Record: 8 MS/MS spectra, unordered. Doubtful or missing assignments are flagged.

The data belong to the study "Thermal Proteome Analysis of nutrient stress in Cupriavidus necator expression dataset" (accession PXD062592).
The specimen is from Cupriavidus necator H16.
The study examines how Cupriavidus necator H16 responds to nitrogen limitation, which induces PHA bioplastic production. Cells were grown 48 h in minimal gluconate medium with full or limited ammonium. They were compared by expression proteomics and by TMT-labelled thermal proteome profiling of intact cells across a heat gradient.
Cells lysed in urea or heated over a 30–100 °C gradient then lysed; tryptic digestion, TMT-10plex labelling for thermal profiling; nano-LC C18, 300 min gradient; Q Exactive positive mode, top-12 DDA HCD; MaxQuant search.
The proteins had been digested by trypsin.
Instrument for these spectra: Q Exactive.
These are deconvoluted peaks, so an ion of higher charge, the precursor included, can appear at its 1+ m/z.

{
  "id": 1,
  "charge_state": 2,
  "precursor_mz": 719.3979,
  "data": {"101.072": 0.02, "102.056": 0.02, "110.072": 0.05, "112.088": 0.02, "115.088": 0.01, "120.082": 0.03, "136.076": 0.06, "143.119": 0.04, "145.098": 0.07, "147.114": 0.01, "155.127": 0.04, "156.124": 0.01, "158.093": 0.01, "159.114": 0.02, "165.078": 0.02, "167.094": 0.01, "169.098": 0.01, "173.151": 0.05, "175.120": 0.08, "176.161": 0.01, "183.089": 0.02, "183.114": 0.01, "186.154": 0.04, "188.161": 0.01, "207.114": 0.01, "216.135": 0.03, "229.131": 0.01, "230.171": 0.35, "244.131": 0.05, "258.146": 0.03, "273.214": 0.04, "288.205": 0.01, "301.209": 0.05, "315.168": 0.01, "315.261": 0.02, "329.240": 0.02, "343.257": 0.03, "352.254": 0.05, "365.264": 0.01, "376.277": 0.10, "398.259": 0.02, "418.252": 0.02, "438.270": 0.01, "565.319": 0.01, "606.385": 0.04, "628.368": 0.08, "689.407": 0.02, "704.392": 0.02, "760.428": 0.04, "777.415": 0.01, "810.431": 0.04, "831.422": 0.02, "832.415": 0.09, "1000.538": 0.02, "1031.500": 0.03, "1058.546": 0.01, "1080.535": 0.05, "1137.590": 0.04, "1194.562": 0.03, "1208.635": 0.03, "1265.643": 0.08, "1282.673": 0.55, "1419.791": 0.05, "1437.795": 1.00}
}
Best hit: (+229.16)-AHSVADVMK(+229.16) and a sodium ion in place of a proton (+21.982 Da), position not fixed by the fragments, 0.30
Annotated peaks:
- 110.072: imm H
- 230.171: tag ion
- 273.214: a1
- 301.209: b1
- 376.277: y1
- 438.270: b2
- 606.385: y3
- 832.415: b6
- 1000.538: y7
- 1137.590: y8
- 1437.795: precursor

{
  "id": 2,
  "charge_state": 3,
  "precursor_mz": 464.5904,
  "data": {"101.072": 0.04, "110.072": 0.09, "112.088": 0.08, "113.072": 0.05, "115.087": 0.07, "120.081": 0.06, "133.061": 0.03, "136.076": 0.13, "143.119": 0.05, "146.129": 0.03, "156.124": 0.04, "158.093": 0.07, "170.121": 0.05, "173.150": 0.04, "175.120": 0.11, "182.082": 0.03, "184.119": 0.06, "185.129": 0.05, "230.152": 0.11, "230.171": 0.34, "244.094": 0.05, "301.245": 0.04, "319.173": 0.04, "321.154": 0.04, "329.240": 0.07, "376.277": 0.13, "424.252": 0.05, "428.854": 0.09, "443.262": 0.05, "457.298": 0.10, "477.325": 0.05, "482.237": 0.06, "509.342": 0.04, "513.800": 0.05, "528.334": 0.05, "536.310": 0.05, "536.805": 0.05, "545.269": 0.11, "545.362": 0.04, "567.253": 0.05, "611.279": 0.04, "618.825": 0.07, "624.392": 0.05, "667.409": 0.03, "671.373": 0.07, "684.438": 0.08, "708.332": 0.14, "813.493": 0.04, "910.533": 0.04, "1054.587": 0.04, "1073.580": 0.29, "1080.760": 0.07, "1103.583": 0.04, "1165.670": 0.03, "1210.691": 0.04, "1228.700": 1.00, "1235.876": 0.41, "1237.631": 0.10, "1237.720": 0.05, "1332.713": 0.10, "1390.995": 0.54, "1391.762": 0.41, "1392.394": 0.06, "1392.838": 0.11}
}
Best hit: (+229.16)-VQARPEGSRY, 0.90
Annotated peaks:
- 101.072: imm Q
- 112.088: imm R-NH3
- 136.076: imm Y
- 182.082: y1
- 230.171: tag ion
- 301.245: a1
- 321.154: y2-NH3
- 329.240: b1
- 457.298: b2
- 482.237: y4
- 528.334: b3
- 611.279: y5
- 667.409: b4-NH3
- 684.438: b4
- 708.332: y6
- 910.533: b6
- 1054.587: b8
- 1210.691: b9
- 1391.762: precursor

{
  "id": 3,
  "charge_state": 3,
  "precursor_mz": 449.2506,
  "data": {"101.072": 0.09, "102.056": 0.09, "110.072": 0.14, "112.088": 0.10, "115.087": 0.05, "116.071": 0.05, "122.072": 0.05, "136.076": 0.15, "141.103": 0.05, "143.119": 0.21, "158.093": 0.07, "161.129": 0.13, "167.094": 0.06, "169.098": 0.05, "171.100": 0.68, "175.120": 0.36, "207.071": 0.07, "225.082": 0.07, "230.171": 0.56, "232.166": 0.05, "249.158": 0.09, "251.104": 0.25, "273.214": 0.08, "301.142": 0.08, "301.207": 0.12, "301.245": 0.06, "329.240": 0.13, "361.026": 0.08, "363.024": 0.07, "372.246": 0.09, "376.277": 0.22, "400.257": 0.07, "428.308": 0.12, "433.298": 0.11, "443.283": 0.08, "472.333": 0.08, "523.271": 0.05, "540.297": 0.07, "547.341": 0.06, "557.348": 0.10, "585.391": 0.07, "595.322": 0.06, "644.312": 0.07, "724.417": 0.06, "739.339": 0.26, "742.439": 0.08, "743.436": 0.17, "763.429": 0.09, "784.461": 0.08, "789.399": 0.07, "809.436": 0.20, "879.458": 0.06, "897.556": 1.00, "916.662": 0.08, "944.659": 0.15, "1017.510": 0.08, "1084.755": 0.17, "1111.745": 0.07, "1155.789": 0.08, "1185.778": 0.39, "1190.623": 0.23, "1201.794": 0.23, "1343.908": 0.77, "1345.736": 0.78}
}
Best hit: (+229.16)-VVEQSGRGER, 0.50
Annotated peaks:
- 101.072: imm Q
- 102.056: imm E
- 112.088: imm R-NH3
- 158.093: y1-NH3
- 175.120: y1
- 230.171: tag ion
- 301.245: a1
- 329.240: b1
- 428.308: b2
- 557.348: b3
- 644.312: y6-NH3
- 789.399: y7
- 1017.510: y9
- 1345.736: precursor

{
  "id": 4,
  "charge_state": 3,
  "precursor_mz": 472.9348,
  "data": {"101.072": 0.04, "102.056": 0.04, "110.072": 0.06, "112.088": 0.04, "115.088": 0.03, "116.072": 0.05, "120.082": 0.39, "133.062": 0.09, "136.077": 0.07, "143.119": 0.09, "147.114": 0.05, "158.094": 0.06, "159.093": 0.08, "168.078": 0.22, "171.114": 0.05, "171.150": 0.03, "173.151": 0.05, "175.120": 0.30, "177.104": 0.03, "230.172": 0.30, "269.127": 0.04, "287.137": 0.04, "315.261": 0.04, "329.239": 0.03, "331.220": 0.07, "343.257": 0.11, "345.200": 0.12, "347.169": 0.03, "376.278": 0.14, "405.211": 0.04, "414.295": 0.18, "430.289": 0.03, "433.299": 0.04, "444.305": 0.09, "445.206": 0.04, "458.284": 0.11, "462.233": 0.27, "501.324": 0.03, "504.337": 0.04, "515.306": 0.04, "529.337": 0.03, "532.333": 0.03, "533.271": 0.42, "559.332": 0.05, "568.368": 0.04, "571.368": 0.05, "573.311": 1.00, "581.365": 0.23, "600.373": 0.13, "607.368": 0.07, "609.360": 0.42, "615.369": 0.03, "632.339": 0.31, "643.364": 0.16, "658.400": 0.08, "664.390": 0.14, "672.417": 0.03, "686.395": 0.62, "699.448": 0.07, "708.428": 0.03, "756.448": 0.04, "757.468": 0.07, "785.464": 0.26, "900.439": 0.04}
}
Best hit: (+229.16)-DLDLVVAGTER, 0.99
Annotated peaks:
- 102.056: imm E
- 112.088: imm R-NH3
- 143.119: int. VA-CO
- 158.094: y1-NH3
- 171.114: int. VA
- 175.120: y1
- 230.172: tag ion
- 287.137: y2-NH3
- 345.200: b1
- 405.211: y3
- 430.289: a2
- 445.206: y4-NH3
- 458.284: b2
- 462.233: y4
- 533.271: y5
- 573.311: b3
- 632.339: y6
- 658.400: a4
- 686.395: b4
- 757.468: a5
- 785.464: b5

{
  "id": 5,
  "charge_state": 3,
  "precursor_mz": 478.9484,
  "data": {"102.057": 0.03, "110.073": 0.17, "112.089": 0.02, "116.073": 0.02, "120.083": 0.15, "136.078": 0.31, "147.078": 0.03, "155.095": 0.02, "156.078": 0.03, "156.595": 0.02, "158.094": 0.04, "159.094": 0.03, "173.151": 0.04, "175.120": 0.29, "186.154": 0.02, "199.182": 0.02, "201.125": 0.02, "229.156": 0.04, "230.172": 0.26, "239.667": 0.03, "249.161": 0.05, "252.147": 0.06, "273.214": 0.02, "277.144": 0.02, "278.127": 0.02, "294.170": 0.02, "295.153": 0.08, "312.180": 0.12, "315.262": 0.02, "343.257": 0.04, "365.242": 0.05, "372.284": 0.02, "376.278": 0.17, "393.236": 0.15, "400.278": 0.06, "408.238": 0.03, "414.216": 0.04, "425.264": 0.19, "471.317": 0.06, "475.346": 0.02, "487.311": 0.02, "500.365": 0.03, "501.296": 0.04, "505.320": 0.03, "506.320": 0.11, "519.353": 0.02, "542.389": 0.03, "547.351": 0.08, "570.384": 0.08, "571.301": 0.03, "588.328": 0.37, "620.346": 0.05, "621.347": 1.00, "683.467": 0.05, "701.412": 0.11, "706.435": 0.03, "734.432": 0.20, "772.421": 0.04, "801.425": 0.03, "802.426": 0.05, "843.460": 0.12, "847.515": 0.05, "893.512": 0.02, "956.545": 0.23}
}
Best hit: (+229.16)-YIDILYLHR, 0.99
Annotated peaks:
- 110.073: imm H
- 112.089: imm R-NH3
- 136.078: imm Y
- 156.595: y2^2
- 158.094: y1-NH3
- 175.120: y1
- 230.172: tag ion
- 294.170: y2-H2O
- 295.153: y2-NH3
- 312.180: y2
- 365.242: a1
- 393.236: b1
- 408.238: y3-NH3
- 414.216: int. YLH
- 425.264: y3
- 506.320: b2
- 571.301: y4-NH3
- 588.328: y4
- 621.347: b3
- 701.412: y5
- 706.435: a4
- 734.432: b4
- 847.515: b5

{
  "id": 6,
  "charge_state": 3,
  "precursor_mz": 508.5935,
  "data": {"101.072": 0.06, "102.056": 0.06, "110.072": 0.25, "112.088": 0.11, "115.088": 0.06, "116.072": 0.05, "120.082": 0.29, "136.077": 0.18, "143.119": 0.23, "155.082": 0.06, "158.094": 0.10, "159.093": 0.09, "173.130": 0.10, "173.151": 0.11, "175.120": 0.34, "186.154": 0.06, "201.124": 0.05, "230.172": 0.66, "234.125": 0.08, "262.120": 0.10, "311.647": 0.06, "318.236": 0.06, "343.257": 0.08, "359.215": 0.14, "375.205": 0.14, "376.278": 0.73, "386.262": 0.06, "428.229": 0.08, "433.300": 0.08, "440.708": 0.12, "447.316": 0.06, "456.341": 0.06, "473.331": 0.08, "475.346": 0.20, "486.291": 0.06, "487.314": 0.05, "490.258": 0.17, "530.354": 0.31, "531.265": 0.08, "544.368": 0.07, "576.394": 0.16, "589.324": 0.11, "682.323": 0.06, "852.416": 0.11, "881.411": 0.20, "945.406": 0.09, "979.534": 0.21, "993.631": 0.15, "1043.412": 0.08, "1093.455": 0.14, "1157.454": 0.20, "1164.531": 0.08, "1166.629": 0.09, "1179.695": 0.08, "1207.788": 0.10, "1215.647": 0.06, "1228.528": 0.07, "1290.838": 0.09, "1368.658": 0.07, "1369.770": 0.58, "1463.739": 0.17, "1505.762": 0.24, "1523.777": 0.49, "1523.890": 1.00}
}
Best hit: unassigned

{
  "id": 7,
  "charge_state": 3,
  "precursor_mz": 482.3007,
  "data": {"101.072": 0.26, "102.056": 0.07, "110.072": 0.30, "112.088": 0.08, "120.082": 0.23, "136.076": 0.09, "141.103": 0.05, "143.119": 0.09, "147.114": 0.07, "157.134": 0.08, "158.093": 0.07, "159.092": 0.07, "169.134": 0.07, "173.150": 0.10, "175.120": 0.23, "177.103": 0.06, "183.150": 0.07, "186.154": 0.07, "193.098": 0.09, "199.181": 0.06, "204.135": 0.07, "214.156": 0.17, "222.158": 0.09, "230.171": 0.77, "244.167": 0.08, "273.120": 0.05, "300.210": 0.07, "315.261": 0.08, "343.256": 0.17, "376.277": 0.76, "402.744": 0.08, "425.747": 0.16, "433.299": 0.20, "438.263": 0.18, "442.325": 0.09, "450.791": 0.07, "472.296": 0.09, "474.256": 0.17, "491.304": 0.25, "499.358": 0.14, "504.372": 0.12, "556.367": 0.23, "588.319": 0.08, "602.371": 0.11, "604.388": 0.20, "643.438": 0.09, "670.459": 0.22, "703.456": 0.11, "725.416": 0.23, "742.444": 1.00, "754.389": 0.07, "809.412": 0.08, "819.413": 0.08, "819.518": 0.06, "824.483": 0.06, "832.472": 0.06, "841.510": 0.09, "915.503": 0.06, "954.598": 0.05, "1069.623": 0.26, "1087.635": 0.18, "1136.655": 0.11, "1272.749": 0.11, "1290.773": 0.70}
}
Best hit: (+229.16)-IRQDVLDK(+229.16), 0.99
Annotated peaks:
- 101.072: imm Q
- 112.088: imm R-NH3
- 230.171: tag ion
- 315.261: a1
- 343.256: b1
- 376.277: y1
- 491.304: y2
- 499.358: b2
- 604.388: y3
- 703.456: y4
- 725.416: b4-NH3
- 742.444: b4
- 824.483: b5-NH3
- 841.510: b5
- 954.598: b6
- 1069.623: b7

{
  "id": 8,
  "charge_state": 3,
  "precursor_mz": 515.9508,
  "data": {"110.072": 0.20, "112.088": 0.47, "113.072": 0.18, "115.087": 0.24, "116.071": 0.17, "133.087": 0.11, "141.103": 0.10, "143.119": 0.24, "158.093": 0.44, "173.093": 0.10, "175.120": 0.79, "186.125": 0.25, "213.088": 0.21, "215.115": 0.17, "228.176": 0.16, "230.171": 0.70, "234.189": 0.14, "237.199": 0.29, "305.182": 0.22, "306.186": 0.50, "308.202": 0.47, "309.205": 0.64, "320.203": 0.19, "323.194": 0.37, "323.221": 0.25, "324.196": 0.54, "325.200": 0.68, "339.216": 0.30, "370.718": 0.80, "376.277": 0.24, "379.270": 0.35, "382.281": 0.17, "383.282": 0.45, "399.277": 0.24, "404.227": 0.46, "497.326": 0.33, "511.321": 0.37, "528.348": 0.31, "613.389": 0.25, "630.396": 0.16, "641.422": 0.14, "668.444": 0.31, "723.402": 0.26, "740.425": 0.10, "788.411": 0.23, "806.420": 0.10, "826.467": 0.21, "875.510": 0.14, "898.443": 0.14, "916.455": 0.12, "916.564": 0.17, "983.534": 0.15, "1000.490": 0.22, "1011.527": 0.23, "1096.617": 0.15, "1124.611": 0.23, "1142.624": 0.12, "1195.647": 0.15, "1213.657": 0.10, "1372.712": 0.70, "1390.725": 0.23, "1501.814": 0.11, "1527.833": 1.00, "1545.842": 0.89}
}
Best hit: no reliable match